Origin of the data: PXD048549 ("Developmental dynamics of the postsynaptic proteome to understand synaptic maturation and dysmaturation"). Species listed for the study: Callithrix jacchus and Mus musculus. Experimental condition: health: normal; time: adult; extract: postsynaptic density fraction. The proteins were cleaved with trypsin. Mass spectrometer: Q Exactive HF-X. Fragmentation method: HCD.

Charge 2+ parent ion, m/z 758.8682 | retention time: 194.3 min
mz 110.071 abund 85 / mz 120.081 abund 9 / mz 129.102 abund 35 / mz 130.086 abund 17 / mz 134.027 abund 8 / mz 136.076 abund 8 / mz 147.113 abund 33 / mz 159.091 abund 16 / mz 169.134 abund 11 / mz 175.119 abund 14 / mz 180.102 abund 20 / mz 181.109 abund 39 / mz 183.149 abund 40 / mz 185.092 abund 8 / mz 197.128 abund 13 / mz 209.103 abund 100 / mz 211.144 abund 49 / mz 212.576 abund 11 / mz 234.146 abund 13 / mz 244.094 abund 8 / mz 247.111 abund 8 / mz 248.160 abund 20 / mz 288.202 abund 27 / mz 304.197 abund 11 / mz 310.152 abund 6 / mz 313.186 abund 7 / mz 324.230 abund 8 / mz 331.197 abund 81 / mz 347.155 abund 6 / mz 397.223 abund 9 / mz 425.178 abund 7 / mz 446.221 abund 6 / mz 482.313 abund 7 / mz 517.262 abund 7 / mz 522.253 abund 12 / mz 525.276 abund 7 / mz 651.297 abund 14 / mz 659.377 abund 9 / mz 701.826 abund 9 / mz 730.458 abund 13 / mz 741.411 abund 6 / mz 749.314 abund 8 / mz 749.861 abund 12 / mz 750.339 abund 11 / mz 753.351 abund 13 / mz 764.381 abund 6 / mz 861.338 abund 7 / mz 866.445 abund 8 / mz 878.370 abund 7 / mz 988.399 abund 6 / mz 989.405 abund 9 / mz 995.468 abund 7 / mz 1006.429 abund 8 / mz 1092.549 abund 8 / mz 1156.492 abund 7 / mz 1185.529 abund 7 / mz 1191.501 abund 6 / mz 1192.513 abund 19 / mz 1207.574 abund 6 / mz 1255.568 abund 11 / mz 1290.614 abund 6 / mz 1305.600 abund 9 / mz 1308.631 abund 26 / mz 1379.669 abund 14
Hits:
1. HATDTNLIEC[Carboxymethyl]LTK: almost certain
Modified residues: carboxymethylation on C10; Formula: C63H105N17O24S; Precursor error: -1.4 ppm; Explained intensity: 46%; Bond coverage: 10 of 12; Protein: Ankyrin-2 isoform 1 (ANK2, U3FYB0); Order taken from the database: T5-L7
Identified fragments:
y(1) 147.113
y(2) 248.160
y(4) 522.253
y(5) 651.297
y(6) 764.381
y(9) 1092.549
y(10) 1207.574
y(11) 1308.631
y(12) 1379.669
b(2) 209.103
b(3) 310.152
b(4) 425.178
b(7) 753.351
b(8) 866.445
b(9) 995.468
b(10) 1156.492
y(1)-H2O 129.102
y(1)-NH3 130.086
y(11)-H2O 1290.614
a(2) 181.109
precursor-H2O++ 749.861
imm. H 110.071
Probable second peptide in the scan: LPLWQQAC[Carboxymethyl]ADPSK/2 at m/z 757.87, with b(2) 211.144, y(2) 234.146, b(3) 324.230, y(3) 331.197, y(4) 446.221, y(5) 517.262, y(7) 749.314, y(10) 1191.501